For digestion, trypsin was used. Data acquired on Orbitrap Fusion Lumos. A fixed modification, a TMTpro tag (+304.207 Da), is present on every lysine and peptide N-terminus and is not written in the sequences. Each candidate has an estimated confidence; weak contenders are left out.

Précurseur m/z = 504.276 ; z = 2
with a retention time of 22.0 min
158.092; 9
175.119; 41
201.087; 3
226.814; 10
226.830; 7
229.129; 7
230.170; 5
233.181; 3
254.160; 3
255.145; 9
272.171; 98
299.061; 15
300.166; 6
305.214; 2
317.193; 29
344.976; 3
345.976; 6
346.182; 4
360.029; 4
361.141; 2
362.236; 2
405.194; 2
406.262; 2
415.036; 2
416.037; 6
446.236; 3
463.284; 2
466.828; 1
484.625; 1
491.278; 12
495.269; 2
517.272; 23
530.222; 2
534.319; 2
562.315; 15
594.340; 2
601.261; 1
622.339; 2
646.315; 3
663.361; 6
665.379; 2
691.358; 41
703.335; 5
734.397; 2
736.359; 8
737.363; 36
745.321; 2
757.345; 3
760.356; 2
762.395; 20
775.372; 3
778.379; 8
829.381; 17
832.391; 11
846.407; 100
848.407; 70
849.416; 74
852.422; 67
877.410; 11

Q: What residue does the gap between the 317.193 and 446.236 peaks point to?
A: Observed difference: 129.043. Matching residue: glutamate (E). Residue mass: 129.043.

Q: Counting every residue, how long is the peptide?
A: Number of residues: 7.

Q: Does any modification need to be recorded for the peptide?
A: Modifications to report: none.

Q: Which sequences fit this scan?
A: GEAEAAR (prob. 0.99)

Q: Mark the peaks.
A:
158.092 y1-NH3
175.119 y1
229.129 y2-NH3
300.166 y3-NH3
305.214 cleaved tag
317.193 y3
362.236 b1
446.236 y4
463.284 a2
491.278 b2
495.269 prec-H2O^2
517.272 y5
534.319 a3
562.315 b3
646.315 y6
663.361 a4
691.358 b4
734.397 a5
762.395 b5